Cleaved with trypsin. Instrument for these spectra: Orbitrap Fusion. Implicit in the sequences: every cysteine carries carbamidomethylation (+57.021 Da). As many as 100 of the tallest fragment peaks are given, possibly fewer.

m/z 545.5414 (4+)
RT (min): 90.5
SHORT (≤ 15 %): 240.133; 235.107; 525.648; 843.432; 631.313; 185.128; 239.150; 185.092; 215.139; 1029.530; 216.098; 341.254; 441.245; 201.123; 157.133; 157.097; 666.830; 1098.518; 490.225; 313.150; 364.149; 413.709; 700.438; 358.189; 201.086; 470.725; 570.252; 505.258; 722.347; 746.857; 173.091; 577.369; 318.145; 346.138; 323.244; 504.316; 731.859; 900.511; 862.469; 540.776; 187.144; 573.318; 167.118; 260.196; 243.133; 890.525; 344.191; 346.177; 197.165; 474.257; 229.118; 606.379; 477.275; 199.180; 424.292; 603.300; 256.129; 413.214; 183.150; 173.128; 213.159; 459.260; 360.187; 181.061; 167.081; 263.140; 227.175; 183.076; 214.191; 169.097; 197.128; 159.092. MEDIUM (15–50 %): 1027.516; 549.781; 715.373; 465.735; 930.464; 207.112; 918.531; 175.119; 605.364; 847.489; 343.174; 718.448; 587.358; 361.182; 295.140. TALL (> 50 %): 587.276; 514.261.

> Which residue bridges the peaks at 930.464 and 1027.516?
The difference is 97.052, which corresponds to proline (P), residue mass 97.053.

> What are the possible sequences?
KLVYTIEAYAPSQKPEGER [very high, 99%]

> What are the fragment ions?
- y1, 175.119
- y3, 361.182
- y4, 490.225
- y5, 587.276
- y6, 715.373
- y6++, 358.189
- y7, 843.432
- y8, 930.464
- y8++, 465.735
- y9, 1027.516
- y9++, 514.261
- y9+++, 343.174
- y10++, 549.781
- y11++, 631.313
- y12++, 666.830
- b3, 341.254
- b4, 504.316
- b5, 605.364
- b6, 718.448
- b7, 847.489
- b8, 918.531
- y5-NH3, 570.252
- y7-H2O++, 413.214
- y7-NH3++, 413.709
- y9-H2O++, 505.258
- y10-H2O++, 540.776
- y13-H2O++, 722.347
- b3-H2O, 323.244
- b5-H2O, 587.358
- b6-H2O, 700.438
- b8-H2O, 900.511
- a2, 214.191
- a5, 577.369
- internal PS-CO, 157.097
- internal PS-H2O, 167.081
- internal AP, 169.097
- internal EA-CO, 173.091
- internal EA-H2O, 183.076
- internal PS, 185.092
- internal TI-CO, 187.144
- internal TI-H2O, 197.128
- internal EA, 201.086
- internal AY-CO, 207.112
- internal LV, 213.159
- internal TI, 215.139
- internal SQ, 216.098
- internal AY, 235.107
- internal IE, 243.133
- internal APS, 256.129
- internal VY, 263.140
- internal PSQ-H2O, 295.140
- internal PSQ, 313.150
- internal SQK, 344.191
- internal EAY-H2O, 346.138
- internal EAY, 364.149
- internal PSQK, 441.245

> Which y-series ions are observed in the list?
y1, y3, y4, y5, y6, y7, y8, y9, y10, y11 and y12.

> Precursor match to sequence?
Theory gives m/z 545.5403; the error is then +2.0 ppm.

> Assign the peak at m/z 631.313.
The peak at m/z 631.313 comes from y11++, that is, the last 11 residues (YAPSQKPEGER), charge 2+.